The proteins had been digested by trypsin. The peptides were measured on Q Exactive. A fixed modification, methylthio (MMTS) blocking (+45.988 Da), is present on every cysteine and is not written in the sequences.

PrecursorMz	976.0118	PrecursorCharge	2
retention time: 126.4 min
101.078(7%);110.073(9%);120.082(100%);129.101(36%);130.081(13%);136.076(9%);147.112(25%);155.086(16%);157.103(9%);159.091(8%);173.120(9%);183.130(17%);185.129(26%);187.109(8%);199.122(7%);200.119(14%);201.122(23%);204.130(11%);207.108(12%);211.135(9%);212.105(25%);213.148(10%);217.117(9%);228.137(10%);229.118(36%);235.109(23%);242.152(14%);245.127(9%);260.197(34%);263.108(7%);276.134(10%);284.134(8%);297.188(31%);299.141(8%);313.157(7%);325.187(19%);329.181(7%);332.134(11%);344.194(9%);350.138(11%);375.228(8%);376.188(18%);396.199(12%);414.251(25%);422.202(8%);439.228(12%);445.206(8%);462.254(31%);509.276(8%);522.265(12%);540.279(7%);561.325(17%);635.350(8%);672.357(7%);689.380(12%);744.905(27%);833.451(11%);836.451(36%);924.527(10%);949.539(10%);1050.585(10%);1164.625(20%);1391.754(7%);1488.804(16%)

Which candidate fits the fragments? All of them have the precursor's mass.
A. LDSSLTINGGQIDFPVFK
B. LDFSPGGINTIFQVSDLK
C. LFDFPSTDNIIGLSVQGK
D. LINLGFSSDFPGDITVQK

It's B: LDFSPGGINTIFQVSDLK.

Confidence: very high
Annotated peaks:
Imm-F 120.082
y_1-H2O+ 129.101
y_7+ 836.451
b_2+ 229.118
y_2+ 260.197
y_4+ 462.254
y_14++ 744.905
y_1+ 147.112
int(PGG) 212.105
int(FS) 235.109
a_2+ 201.122
y_10+ 1164.625
int(PGGI) 325.187
b_3+ 376.188
y_5+ 561.325
y_14+ 1488.804
int(PGGIN) 439.228
y_6+ 689.380
y_8+ 949.539
y_9+ 1050.585
int(FQ) 276.134
y_3+ 375.228
int(VS) 187.109
b_4-H2O+ 445.206
y_13+ 1391.754
int(PGGINT) 540.279
int(INT) 329.181
y_6-NH3+ 672.357